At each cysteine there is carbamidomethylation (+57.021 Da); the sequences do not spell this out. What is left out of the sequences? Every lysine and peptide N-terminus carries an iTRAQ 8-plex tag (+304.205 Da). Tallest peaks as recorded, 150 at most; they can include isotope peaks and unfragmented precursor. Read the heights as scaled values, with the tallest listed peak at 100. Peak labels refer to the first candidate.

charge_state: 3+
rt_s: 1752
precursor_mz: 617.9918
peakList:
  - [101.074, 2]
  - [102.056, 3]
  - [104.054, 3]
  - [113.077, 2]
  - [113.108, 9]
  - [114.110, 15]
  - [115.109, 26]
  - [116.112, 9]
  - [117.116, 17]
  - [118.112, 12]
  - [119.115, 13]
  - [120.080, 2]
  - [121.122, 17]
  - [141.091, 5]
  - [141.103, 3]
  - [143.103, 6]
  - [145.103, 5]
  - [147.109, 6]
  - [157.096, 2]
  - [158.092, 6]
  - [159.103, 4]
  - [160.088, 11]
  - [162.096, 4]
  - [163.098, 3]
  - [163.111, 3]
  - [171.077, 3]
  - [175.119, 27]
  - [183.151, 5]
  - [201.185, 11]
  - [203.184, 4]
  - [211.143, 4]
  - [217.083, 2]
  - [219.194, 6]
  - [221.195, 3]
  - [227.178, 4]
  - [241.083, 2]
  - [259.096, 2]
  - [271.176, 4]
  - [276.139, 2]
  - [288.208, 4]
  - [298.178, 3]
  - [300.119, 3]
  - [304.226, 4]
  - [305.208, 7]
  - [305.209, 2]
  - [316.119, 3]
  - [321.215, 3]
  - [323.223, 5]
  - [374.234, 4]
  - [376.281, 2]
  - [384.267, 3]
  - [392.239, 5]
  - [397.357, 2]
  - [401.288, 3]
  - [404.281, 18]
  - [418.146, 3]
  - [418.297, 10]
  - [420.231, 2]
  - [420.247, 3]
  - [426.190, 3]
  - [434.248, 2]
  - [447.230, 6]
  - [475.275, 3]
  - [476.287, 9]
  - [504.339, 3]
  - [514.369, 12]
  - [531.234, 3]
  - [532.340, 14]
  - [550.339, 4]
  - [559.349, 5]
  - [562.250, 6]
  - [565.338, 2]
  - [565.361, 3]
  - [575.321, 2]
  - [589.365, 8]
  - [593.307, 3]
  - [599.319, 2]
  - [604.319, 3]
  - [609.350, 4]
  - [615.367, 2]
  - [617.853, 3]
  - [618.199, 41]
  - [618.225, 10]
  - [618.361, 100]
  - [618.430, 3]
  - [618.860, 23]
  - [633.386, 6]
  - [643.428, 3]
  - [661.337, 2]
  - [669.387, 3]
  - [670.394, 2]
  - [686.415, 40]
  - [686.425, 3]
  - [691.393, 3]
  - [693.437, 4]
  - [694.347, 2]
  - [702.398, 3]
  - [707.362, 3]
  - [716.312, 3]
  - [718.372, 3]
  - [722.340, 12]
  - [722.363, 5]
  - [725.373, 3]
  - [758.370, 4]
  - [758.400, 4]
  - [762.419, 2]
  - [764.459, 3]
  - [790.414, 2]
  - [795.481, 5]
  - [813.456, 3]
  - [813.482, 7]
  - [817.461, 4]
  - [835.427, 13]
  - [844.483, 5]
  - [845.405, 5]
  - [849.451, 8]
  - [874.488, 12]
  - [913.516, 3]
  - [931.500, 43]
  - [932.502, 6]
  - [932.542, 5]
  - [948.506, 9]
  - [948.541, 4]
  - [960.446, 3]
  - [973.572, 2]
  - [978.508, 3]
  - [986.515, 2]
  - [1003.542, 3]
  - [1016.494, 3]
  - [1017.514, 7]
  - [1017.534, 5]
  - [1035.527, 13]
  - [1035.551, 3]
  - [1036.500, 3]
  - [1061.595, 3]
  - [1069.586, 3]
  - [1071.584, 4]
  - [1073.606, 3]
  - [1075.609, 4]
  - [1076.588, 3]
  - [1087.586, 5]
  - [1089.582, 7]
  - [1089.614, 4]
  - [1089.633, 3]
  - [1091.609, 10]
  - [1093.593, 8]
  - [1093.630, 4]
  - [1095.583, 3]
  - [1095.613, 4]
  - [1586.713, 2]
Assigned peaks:
175.119 → y(1)
288.208 → y(2)
476.287 → y(4)
589.365 → y(5)
686.415 → y(6)
817.461 → y(7)
874.488 → y(8)
1003.542 → y(9)
404.281 → b(1)
532.340 → b(2)
633.386 → b(3)
849.451 → b(5)
978.508 → b(6)
1035.527 → b(7)
158.092 → y(1)-NH3
271.176 → y(2)-NH3
669.387 → y(6)-NH3
986.515 → y(9)-NH3
615.367 → b(3)-H2O
702.398 → b(4)-H2O
1017.514 → b(7)-H2O
376.281 → a(1)
504.339 → a(2)
298.178 → int(PLS)
102.056 → immonium E
104.054 → immonium M
113.108 → reporter ion
114.110 → reporter ion
115.109 → reporter ion
116.112 → reporter ion
117.116 → reporter ion
118.112 → reporter ion
119.115 → reporter ion
121.122 → reporter ion
670.394 → y(6)-NH3 iso1
Proposed peptide: VQTSEEGMPLSTIR (confidence 99%)
Molecular formula: C71[13C]7H134N21[15N]O27S
Calculated monoisotopic mass: 1850.9715 Da
Intensity explained: 33%
Backbone bonds with an ion: 11 of 13
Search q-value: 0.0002
Organism: Mus musculus

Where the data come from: Sample: Mus musculus. Recorded for this sample: material: cultured fibroblast cells; time: 24 h treatment; medium: DMEM with 10% fetal bovine serum; mixed in run: normal NIH-3T3 and Ras-transformed NIH-3T3 cells treated with vehicle (DMSO), geldanamycin, PU-H71 or pochoxime A. Proteolysis was carried out with trypsin. MS/MS acquired on TripleTOF 5600.